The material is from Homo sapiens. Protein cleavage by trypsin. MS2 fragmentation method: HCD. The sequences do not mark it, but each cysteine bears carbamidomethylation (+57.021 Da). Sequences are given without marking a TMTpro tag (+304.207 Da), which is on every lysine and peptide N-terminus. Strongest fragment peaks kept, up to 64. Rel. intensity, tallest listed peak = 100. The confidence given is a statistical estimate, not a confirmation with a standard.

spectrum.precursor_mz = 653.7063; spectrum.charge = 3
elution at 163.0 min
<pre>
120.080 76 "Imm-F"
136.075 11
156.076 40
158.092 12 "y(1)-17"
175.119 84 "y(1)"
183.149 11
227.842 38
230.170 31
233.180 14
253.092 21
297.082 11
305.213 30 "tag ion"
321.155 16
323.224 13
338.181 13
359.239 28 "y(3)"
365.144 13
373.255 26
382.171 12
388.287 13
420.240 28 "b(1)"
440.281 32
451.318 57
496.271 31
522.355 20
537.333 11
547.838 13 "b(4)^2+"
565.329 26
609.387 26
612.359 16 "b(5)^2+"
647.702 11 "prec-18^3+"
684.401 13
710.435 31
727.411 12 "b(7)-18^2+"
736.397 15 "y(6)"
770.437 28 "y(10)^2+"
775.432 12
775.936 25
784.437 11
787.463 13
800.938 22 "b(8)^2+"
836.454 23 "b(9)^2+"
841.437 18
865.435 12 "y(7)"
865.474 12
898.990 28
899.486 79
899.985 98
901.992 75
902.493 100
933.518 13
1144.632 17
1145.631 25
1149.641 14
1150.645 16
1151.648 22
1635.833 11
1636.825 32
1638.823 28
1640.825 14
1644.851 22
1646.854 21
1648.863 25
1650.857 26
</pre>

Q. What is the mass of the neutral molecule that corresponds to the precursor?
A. (m/z − 1.00728) × 3 = 1958.097 Da.

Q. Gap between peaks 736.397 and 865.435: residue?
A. They sit 129.038 apart, and that matches glutamate (E) (residue mass 129.043).

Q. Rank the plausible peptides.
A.
- DLKEEFTEALR (near certain, 99%)

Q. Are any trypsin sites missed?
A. 1: after K3.

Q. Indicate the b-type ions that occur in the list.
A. b1, b4, b5, b8 and b9.